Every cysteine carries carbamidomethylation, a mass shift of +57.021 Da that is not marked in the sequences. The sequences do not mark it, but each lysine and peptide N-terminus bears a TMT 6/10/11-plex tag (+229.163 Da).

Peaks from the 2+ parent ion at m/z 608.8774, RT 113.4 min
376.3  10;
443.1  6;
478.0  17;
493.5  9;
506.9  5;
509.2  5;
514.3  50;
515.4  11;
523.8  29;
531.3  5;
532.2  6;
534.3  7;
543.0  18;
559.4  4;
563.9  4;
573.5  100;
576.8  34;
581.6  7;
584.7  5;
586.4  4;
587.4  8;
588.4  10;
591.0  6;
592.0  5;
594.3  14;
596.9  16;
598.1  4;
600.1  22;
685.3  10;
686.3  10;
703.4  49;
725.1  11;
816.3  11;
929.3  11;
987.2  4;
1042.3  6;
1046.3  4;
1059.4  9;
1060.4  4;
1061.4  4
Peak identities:
- 514.3: y4+
- 588.4: b4+
- 703.4: b5+ +D
- 816.3: b6+ +L
- 929.3: b7+ +L
- 685.3: b5-H2O+
- 600.1: p-H2O++
- 515.4: y4+ isotope
Rank 1: SASLDLLLR
Est. probability: 99%
Mods: only the fixed ones; Elemental formula: C51[13C]4H98N13[15N]O16; Calculated monoisotopic mass: 1215.7390 Da; Matched intensity: 31%; Backbone bonds with an ion: 4 of 8; Precursor neutral mass: 1215.740 Da; Order not fixed by the main ion series: S1-L4, L8-R9

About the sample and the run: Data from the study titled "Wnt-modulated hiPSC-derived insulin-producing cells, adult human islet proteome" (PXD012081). The sample material stems from Homo sapiens. Experimental condition: run type: fraction series; material: hiPSC-derived pancreatic endocrine cells and adult pancreatic islets (mixed in TMT pool); extract: basic pH reversed-phase peptide fraction. Digestion was done with trypsin. Mass spectrometer Orbitrap Fusion, fragmentation CID. The fragment scans are low resolution (about ±0.5 m/z).